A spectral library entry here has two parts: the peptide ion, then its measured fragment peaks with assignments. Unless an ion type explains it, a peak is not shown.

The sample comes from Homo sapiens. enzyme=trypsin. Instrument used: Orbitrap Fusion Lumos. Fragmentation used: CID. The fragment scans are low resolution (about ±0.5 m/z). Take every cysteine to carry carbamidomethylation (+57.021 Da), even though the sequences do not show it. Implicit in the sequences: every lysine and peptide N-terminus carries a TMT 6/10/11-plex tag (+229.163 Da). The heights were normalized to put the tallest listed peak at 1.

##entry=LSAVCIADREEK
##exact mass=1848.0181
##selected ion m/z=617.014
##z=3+
Peak m/z,INTENSITY,Annotation
315.27,0.060,a1
343.28,0.129,b1
376.39,0.213,y1
395.85,1.000,y4²⁺
430.30,0.071,b2
488.94,0.043,y6²⁺
501.33,0.113,b3
505.35,0.215,y2
545.52,0.040,y7²⁺
600.46,0.274,b4
601.29,0.109,b4 13C
608.42,0.175,b9²⁺
611.13,0.176,precursor-H2O³⁺
634.43,0.255,y3
635.44,0.048,y3 13C
673.00,0.103,b10²⁺
674.96,0.058,y9²⁺
710.51,0.121,y10²⁺
737.49,0.250,b11²⁺
754.02,0.600,y11²⁺
760.48,0.215,b5
790.49,0.071,y4
873.60,0.090,b6
888.52,0.079,y5-NH3
944.60,0.080,b7
1059.66,0.445,b8
1060.64,0.066,b8 13C
Match confidence: 99%